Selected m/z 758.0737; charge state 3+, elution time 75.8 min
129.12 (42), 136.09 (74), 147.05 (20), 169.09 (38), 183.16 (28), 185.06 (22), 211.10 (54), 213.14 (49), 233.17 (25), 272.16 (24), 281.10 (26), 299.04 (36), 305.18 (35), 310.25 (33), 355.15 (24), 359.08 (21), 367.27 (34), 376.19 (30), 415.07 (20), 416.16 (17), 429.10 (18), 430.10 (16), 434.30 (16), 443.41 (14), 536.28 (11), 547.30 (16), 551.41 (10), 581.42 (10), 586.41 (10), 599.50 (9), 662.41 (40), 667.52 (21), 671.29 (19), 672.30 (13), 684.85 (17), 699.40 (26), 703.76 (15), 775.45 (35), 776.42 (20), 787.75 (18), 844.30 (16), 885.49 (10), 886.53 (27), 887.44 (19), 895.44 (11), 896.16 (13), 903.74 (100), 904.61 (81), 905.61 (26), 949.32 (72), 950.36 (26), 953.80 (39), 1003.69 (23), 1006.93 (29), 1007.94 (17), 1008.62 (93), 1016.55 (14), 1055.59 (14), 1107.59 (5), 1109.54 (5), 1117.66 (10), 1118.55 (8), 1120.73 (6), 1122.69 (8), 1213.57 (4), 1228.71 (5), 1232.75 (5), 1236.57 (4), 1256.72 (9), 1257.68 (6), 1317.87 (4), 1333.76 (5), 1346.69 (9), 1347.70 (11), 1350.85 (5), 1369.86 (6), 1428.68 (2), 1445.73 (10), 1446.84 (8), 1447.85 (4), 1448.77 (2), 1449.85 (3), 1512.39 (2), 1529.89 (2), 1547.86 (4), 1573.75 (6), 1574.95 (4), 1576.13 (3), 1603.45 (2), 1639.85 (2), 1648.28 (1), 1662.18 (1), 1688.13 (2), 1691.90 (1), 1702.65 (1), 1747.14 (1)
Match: YPDPLIKVNDTIQIDLETGK - confident
Chemical formula: C102H166N24O34; Calculated monoisotopic mass: 2271.1998 Da; Error: -0.2 ppm; Share of listed intensity explained: 38%; Bond coverage: 17 of 19; Protein's organism: Mus musculus; Precursor neutral mass: 2271.199 Da; Residues the ladder does not order: P4-L5, T18-G19
Assigned peaks:
147.05: y1
305.18: y3
434.30: y4
547.30: y5
662.41: y6
775.45: y7
1016.55: y9
1117.66: y10
1232.75: y11
1346.69: y12
1445.73: y13
1573.75: y14
787.75: y14^2+
844.30: y15^2+
949.32: y17^2+
1006.93: y18^2+
703.76: y19^3+
376.19: b3
586.41: b5
699.40: b6
1256.72: b11
1369.86: b12
129.12: y1-H2O
885.49: y8-H2O
886.53: y8-NH3
1428.68: y13-NH3
233.17: a2
1228.71: a11
136.09: immonium Y
776.42: y7 13C
887.44: y8-NH3 13C
1118.55: y10 13C
1257.68: b11 13C
1446.84: y13 13C
1574.95: y14 13C

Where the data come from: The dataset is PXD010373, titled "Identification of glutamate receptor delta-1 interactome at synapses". The specimen is from Mus musculus. Protease used: trypsin. Data were collected with HCD fragmentation on Orbitrap Fusion Lumos. MS2 resolution: low (0.5 m/z tolerance).